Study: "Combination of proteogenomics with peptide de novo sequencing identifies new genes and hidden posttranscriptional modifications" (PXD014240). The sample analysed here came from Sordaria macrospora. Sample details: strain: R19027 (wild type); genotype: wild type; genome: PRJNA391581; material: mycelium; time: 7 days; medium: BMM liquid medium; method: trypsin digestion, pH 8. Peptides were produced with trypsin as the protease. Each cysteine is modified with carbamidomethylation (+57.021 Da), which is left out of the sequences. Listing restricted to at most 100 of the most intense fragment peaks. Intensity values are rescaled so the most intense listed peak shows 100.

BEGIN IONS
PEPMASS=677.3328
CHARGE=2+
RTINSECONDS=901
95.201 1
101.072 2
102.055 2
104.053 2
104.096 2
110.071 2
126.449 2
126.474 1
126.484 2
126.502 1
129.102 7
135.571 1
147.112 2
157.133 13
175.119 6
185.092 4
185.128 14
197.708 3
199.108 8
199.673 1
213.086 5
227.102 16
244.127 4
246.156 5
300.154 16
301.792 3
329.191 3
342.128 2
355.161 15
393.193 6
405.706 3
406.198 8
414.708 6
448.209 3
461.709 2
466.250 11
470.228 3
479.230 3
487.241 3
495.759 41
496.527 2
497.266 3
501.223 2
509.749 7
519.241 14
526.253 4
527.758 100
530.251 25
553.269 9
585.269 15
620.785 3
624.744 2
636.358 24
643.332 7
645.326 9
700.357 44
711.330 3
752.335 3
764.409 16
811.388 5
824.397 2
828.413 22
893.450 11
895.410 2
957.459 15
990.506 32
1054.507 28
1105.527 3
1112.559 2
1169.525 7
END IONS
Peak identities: y1 175.119; y2 246.156; y3 393.193; y4 530.251; y5 643.332; y6 700.357; y7 828.413; y7 2+ 414.708; y8 957.459; y8 2+ 479.230; y9 1054.507; y9 2+ 527.758; y10 1169.525; y10 2+ 585.269; y11 2+ 620.785; b2 185.128; b3 300.154; b5 526.253; b7 711.330; y3-CH4SO 329.191; y4-CH4SO 466.250; y6-CH4SO 636.358; y7-CH4SO 764.409; y7-NH3 811.388; y7-NH3 2+ 406.198; y8-H2O 2+ 470.228; y9-CH4SO 990.506; y9-CH4SO 2+ 495.759; y9-NH3 2+ 519.241; y10-CH4SO 2+ 553.269; a2 157.133; int. DP-CO 185.092; int. PE-CO 199.108; int. DP 213.086; int. PE 227.102; int. DPE 342.128; int. PEQ 355.161; immonium Q 101.072; immonium E 102.055; immonium M 104.053; immonium H 110.071
Ranking:
1. LADPEQGIHM[+15.9949]AR | 99%
Modified residues: oxidation on M10 | Formula: C56H92N18O19S | Monoisotopic mass: 1352.6507 Da | Precursor mass error: +0.3 ppm | Intensity explained: 86% | Bond coverage: 11 of 11 | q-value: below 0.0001 | Source protein: Trehalose-6-phosphate phosphatase (SMACR_07606, A0A8S9A197) | Position in protein: 845-856 | Organism: Sordaria macrospora | Precursor neutral mass: 1352.651 Da | Order taken from the database: none